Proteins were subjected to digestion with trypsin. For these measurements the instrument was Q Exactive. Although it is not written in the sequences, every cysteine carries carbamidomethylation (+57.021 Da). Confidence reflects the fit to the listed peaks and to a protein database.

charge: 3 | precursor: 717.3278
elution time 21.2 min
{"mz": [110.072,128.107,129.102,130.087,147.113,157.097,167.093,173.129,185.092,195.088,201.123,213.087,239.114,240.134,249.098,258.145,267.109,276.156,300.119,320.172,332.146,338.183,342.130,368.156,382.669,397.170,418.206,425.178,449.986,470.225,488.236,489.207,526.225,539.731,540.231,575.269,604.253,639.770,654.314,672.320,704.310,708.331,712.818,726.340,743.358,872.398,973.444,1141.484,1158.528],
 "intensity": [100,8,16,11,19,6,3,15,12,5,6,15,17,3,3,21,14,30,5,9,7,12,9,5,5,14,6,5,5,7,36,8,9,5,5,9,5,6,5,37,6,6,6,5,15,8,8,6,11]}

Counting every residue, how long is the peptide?
Its length is 20 residues.

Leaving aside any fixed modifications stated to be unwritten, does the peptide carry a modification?
No, nothing to report.

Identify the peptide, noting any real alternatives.
VTHETSAHEGQTEAPSPDEK, 0.99

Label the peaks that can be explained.
| m/z | ion |
|---|---|
| 147.113 | y(1) |
| 276.156 | y(2) |
| 488.236 | y(4) |
| 575.269 | y(5) |
| 672.320 | y(6) |
| 743.358 | y(7) |
| 872.398 | y(8) |
| 973.444 | y(9) |
| 1158.528 | y(11) |
| 712.818 | y(13)^2 |
| 201.123 | b(2) |
| 338.183 | b(3) |
| 726.340 | b(7) |
| 704.310 | b(13)^2 |
| 129.102 | y(1)-H2O |
| 130.087 | y(1)-NH3 |
| 258.145 | y(2)-H2O |
| 470.225 | y(4)-H2O |
| 654.314 | y(6)-H2O |
| 320.172 | b(3)-H2O |
| 708.331 | b(7)-H2O |
| 173.129 | a(2) |
| 157.097 | int. PS-CO |
| 185.092 | int. PS |
| 213.087 | int. PD |
| 239.114 | int. TH |
| 249.098 | int. HE-H2O |
| 267.109 | int. HE |
| 300.119 | int. SPD |
| 342.130 | int. PDE |
| 368.156 | int. THE |
| 397.170 | int. PSPD |
| 425.178 | int. SAHE |
| 110.072 | H immonium |

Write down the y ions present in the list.
y1, y2, y4, y5, y6, y7, y8, y9, y11 and y13.

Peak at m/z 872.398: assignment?
At m/z 872.398 the ion is y(8), which denotes the last 8 residues (EAPSPDEK), charge 1+.

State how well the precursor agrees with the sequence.
The m/z should be 717.3259 in theory, so the error is +2.6 ppm.

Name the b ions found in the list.
b2, b3, b7 and b13.